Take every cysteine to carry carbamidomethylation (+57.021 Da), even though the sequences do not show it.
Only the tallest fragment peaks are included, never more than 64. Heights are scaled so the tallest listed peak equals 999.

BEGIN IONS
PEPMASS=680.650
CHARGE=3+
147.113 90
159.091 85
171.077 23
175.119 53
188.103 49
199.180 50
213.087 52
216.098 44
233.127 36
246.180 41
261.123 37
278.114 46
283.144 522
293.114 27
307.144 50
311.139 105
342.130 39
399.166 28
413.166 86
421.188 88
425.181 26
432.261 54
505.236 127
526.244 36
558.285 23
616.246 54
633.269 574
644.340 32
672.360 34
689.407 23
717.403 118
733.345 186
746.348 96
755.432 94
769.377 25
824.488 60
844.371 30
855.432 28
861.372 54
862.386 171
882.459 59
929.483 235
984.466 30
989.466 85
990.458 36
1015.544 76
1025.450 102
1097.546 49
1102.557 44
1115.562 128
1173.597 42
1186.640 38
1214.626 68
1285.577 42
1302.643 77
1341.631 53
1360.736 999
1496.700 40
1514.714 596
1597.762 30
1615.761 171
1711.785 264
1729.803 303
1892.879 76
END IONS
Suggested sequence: FYNTPDEAIKDIPDNCK
Reliability: 99%
Mods: only the fixed ones | Elemental formula: C89H134N22O31S | Bonds covered: 14 of 16 | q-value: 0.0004 | Precursor neutral mass: 2038.928 Da | Order not fixed by the main ion series: P5-D6, P13-D14
What each peak is: 147.11 y1, 307.14 y2, 421.19 y3, 633.27 y5, 746.35 y6, 861.37 y7, 989.47 y8, 1102.56 y9, 1173.60 y10, 1302.64 y11, 1514.71 y13, 1615.76 y14, 1729.80 y15, 1892.88 y16, 311.14 b2, 425.18 b3, 616.25 y5-NH3, 1496.70 y13-H2O, 1597.76 y14-H2O, 1711.79 y15-H2O, 283.14 a2, 188.10 internal NT-CO, 213.09 internal PD, 216.10 internal NT, 278.11 internal YN, 342.13 internal PDE, 413.17 internal PDEA

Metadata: The sample was taken from Nematostella vectensis. The enzyme used for digestion was trypsin. Acquisition was done on Q Exactive. Charge deconvolution was applied to those fragments whose charge was readable.